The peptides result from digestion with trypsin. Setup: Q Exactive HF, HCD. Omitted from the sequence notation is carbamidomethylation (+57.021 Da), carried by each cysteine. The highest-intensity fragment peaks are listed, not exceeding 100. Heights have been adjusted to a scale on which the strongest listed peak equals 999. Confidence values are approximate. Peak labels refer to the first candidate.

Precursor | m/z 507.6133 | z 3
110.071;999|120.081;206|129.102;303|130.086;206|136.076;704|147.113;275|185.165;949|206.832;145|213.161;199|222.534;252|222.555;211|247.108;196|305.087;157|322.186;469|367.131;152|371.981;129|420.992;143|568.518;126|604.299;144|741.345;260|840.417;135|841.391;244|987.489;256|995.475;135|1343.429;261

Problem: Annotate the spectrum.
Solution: immonium H at 110.071, a2 at 185.165, int(ALH) at 322.186, y1-H2O at 129.102, y1 at 147.113, y6 at 741.345, y8 at 987.489, y1-NH3 at 130.086, immonium F at 120.081, b2 at 213.161, y5 at 604.299, y7 at 840.417

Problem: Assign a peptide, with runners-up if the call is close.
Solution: LVALHFVHNDLDK
Match confidence: confident
Next best: none in contention

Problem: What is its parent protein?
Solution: tRNA ligase (SMACR_07337, A0A8S8ZJL0), residues 630 to 642.